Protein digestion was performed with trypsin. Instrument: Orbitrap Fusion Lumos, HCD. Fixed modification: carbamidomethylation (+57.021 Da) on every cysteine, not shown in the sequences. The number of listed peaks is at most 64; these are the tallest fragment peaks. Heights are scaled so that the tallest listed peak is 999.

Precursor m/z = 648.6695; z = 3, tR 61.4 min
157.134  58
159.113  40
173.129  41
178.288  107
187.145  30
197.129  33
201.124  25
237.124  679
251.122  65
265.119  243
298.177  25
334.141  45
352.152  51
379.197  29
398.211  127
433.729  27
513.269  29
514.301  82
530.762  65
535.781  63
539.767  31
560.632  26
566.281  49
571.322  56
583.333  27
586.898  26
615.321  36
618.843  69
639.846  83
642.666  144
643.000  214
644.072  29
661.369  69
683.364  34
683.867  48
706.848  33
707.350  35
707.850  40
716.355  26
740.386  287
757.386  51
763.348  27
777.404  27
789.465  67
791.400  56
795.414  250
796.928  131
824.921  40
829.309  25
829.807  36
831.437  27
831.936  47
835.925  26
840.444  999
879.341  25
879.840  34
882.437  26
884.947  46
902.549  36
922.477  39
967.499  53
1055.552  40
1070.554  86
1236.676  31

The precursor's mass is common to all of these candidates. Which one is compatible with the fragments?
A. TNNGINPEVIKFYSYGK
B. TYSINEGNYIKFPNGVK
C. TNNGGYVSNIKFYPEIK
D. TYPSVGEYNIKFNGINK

Result: B, TYSINEGNYIKFPNGVK. Matching b and y ions: 0 for A, 12 for B, 0 for C and 2 for D.

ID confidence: near certain, 99%
Matched peaks: 173.129 internal-SI-CO | 201.124 internal-SI | 237.124 a2 | 265.119 b2 | 334.141 b3-H2O | 352.152 b3 | 514.301 y5 | 560.632 y15+++ | 618.843 y11++ | 642.666 precursor-H2O+++ | 643.000 precursor-NH3+++ | 661.369 y6 | 683.364 y12++ | 683.867 y12++ iso1 | 706.848 b12-H2O++ | 707.350 b12-H2O++ iso1 | 707.850 b12-H2O++ iso2 | 740.386 y13++ | 789.465 y7 | 796.928 y14++ | 831.437 y15-H2O++ | 831.936 y15-NH3++ | 840.444 y15++ | 902.549 y8 | 1236.676 y11